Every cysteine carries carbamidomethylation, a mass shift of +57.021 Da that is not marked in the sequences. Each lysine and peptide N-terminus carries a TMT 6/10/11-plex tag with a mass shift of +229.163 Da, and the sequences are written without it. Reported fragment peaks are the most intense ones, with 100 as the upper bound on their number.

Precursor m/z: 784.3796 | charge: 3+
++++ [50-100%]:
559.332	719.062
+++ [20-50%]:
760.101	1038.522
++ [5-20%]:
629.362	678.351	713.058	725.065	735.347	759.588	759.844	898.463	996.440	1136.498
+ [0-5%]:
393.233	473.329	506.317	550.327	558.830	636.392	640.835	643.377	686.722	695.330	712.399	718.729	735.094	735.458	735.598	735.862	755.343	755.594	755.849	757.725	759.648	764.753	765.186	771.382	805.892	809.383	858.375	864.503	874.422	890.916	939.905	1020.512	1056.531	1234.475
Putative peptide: YIHS(ph)ADGT(ph)PREVYPK [0.99]
Elemental formula: C94[13C]8H159N23[15N]2O34P2; Calculated monoisotopic mass: 2350.1166 Da; Share of listed intensity explained: 48%; Bonds covered: 11 of 14; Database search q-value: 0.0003; Species: Plasmodium falciparum
Explained peaks: 393.233: b1; 473.329: y2; 506.317: b2; 550.327: y7-H2O++; 559.332: y7++; 629.362: y9-H3PO4++; 636.392: y3; 640.835: y8-H2O++; 643.377: b3; 678.351: y9++; 695.330: b10-H3PO4++; 712.399: b4-H3PO4; 735.458: y4; 735.862: y10++; 759.844: b11-H3PO4++; 771.382: y11++; 805.892: y12-H3PO4++; 809.383: b12-H3PO4++; 858.375: b12++; 864.503: y5; 874.422: y13-H3PO4++; 890.916: b13-H3PO4++; 898.463: b6-H3PO4; 939.905: b13++; 996.440: b6; 1136.498: b8-H3PO4; 1234.475: b8

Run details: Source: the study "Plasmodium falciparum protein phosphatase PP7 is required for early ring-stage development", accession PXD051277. Biological source: Plasmodium falciparum 3D7. Digestion enzyme: trypsin. The instrument in this experiment was Orbitrap Eclipse; ions were fragmented by CID.